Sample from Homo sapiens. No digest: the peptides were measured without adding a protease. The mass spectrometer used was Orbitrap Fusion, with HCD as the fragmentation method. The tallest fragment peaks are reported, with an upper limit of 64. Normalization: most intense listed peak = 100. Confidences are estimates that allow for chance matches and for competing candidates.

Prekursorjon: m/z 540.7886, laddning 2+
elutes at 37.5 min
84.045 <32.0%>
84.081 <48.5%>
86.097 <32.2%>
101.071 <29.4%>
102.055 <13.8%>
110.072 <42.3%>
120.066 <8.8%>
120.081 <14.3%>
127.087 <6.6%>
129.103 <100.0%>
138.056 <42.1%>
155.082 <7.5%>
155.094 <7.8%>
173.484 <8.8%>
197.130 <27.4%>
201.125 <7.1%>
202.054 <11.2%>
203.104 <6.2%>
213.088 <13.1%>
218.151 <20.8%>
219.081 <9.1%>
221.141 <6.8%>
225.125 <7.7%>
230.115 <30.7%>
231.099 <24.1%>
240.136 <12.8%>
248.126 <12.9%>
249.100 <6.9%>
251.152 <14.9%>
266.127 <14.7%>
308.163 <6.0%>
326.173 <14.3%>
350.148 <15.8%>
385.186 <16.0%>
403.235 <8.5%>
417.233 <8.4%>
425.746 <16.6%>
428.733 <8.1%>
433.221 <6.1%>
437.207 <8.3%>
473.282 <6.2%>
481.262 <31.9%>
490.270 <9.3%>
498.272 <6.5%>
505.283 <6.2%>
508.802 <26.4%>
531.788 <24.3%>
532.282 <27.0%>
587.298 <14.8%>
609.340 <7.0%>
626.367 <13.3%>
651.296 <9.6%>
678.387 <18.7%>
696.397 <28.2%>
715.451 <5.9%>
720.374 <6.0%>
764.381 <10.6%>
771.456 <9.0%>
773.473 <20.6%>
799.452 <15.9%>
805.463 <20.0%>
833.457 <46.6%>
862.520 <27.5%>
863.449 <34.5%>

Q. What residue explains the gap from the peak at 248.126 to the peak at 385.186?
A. The match is histidine (H): gap 137.060, residue mass 137.059.

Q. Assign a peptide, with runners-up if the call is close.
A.
1) [Gln->pyro-Glu]-QLTEKIHQT	0.99

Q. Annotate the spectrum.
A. y_1 120.07; y_2 248.13; y_3 385.19; y_4 498.27; y_5 626.37; y_7++ 428.73; b_2 225.13; b_3 326.17; b_6 696.40; b_7 833.46; b_7++ 417.23; b_8++ 481.26; y_1-H2O 102.06; y_2-H2O 230.12; y_2-NH3 231.10; y_5-NH3 609.34; b_3-H2O 308.16; b_4-H2O 437.21; b_6-H2O 678.39; a_1 84.05; a_2 197.13; a_7 805.46; precursor-H2O++ 531.79; precursor-NH3++ 532.28; int(IH) 251.15; int(HQ) 266.13; immonium K-NH3 84.08; immonium L/I 86.10; immonium Q 101.07; immonium H 110.07
Likely interfering peptide: AM[Oxidation]FERIVKA, 2+, precursor 540.80. Ions: y_2 218.15; b_2 219.08; b_5 651.30; y_6 715.45; b_6 764.38; y_7 862.52; b_7 863.45